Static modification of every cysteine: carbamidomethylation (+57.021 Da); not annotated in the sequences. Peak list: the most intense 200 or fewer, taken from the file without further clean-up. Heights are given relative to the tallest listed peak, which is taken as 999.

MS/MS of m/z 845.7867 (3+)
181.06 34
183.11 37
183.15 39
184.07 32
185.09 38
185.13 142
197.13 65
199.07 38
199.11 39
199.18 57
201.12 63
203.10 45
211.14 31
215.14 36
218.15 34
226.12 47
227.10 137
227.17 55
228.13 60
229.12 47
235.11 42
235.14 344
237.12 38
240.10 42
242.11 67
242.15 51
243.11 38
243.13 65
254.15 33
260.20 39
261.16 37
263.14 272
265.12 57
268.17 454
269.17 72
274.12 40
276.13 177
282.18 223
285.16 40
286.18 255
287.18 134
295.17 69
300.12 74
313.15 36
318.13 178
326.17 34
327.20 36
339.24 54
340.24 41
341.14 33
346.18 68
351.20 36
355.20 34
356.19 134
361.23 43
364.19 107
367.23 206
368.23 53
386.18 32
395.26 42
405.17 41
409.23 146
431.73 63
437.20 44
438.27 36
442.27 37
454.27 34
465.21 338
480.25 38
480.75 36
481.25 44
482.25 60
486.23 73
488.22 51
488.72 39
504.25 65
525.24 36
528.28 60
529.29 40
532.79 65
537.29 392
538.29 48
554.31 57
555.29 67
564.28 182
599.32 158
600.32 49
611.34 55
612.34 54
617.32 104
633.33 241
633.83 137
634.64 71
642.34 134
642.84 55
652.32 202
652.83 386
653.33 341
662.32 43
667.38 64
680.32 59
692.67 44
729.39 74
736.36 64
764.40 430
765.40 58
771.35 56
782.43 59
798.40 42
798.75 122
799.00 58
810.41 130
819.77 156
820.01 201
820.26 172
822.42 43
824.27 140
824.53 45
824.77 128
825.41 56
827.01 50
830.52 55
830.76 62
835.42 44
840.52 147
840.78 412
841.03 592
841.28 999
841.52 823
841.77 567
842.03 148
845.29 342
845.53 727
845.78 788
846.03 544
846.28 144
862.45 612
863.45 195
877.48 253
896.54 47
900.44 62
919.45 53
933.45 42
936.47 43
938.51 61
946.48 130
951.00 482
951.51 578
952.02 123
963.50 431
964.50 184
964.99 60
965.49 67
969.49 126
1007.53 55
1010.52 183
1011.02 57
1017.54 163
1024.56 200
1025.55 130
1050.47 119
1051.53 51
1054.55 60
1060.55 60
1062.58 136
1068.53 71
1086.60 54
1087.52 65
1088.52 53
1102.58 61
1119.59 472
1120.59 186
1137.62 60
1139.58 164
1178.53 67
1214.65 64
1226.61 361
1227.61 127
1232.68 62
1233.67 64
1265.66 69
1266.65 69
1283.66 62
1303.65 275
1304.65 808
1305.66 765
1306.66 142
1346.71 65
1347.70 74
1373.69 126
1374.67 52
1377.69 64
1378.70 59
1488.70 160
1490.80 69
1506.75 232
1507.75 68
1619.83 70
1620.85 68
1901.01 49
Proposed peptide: VYTASIPALLCNLGVTPIDGAPHR (firm, 99%)
Mods: only the fixed ones; Elemental formula: C113H183N31O33S; Error: +2.7 ppm; Bonds covered: 14 of 23; Species: Homo sapiens; Residues whose order the peaks leave open: V1-Y2, A4-I6, P7-L9, P17-I18, G20-A21, P22-R24
Peak assignments:
226.12: int GAP
235.14: a2
263.14: b2
282.18: int IPA
326.17: int PID
341.14: int DGAP
346.18: b3-H2O
355.20: int GVTP
364.19: b3
395.26: int IPAL
409.23: y3
431.73: y8 2+
482.25: y9 2+
504.25: b5-H2O
537.29: y5
538.29: y5 isotope
617.32: b6-H2O
652.32: y6
810.41: y15 2+
845.78: parent 3+
862.45: y8
863.45: y8 isotope
946.48: y9-NH3
951.00: y18 2+
951.51: y18 2+ isotope
952.02: y18 2+ 2nd isotope
963.50: y9
964.50: y9 isotope
1062.58: y10
1102.58: y11-NH3
1119.59: y11
1120.59: y11 isotope
1214.65: y12-H2O
1232.68: y12
1346.71: y13
1506.75: y14
1507.75: y14 isotope
1619.83: y15
1901.01: y18

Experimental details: The sample comes from Homo sapiens. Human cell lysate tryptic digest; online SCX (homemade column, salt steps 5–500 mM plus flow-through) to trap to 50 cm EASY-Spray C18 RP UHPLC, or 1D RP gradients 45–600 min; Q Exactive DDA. Sample details: material: cell lysate tryptic digest; method: 1D RP UHPLC-MS/MS, 360 min gradient. Fragmentation was carried out by HCD.